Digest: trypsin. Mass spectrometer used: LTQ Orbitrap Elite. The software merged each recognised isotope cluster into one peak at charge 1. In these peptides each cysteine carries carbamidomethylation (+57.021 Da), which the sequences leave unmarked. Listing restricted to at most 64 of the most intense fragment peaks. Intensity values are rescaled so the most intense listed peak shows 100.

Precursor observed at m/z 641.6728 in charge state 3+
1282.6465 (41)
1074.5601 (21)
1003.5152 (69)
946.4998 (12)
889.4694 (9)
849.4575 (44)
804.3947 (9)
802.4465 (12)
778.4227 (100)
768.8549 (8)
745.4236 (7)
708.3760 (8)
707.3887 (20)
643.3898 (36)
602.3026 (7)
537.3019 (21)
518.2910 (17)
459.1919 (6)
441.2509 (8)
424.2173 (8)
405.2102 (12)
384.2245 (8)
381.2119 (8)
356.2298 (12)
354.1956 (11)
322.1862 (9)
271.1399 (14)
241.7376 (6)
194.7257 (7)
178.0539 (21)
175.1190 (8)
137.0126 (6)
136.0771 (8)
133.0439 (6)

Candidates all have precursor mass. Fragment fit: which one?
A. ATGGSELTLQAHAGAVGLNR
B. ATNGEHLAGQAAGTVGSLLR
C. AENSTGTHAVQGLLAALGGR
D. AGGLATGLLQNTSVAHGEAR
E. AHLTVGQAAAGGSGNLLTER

AHLTVGQAAAGGSGNLLTER, candidate E.

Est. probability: 0.99
Peak labels:
* 175.1190 = y1
* 271.1399 = int QAA
* 322.1862 = b3
* 354.1956 = b7++
* 405.2102 = y3
* 518.2910 = y4
* 707.3887 = b7
* 745.4236 = y6
* 778.4227 = b8
* 802.4465 = y7
* 849.4575 = b9
* 889.4694 = y8
* 946.4998 = y9
* 1003.5152 = y10
* 1074.5601 = y11